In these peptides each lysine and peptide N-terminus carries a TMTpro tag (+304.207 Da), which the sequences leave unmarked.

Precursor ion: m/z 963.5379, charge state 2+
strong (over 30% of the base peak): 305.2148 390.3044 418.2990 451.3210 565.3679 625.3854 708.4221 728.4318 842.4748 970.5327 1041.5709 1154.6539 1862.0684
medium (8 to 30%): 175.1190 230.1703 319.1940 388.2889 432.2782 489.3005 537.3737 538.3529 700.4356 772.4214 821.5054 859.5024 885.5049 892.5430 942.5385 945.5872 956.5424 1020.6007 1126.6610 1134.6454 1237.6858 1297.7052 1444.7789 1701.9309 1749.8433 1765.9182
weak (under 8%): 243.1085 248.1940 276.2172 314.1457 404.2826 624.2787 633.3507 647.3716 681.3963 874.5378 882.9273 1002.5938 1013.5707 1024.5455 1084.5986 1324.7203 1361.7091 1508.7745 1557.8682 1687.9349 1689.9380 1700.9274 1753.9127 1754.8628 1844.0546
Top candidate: IFYNQAIM(+15.99)SSK
Confidence: 99%
Other contenders: none
Modified residues: oxidation on M8
Formula: C75[13C]14H142N16[15N]4O24S
Mass error: +1.8 ppm
Backbone bonds with an ion: 10 of 10
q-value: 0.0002
Protein: Methylcrotonoyl-CoA carboxylase beta chain, mitochondrial (Mccc2, Q3ULD5)
Position in protein: 194-204
Protein's organism: Mus musculus
Neutral mass: 1925.061 Da
Fragment matches: 451.3210 y1 | 538.3529 y2 | 625.3854 y3 | 772.4214 y4 | 885.5049 y5 | 956.5424 y6 | 1084.5986 y7 | 1361.7091 y9 | 1508.7745 y10 | 418.2990 b1 | 565.3679 b2 | 728.4318 b3 | 842.4748 b4 | 970.5327 b5 | 1041.5709 b6 | 1154.6539 b7 | 708.4221 y4-CH4SO | 821.5054 y5-CH4SO | 892.5430 y6-CH4SO | 1020.6007 y7-CH4SO | 1134.6454 y8-CH4SO | 1297.7052 y9-CH4SO | 1444.7789 y10-CH4SO | 1024.5455 b6-NH3 | 1237.6858 b8-CH4SO | 1324.7203 b9-CH4SO | 390.3044 a1 | 537.3737 a2 | 700.4356 a3 | 942.5385 a5 | 1013.5707 a6 | 1126.6610 a7 | 243.1085 NQ internal | 314.1457 NQA internal | 305.2148 tag ion

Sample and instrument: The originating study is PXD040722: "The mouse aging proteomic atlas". Origin (species): Mus musculus. Recorded for this sample: strain: C57BL/6J; genotype: wild type; mixed in run: ages 6, 15, 24 and 30 months. Proteins were cut into peptides with trypsin. For these measurements the instrument was Orbitrap Fusion Lumos.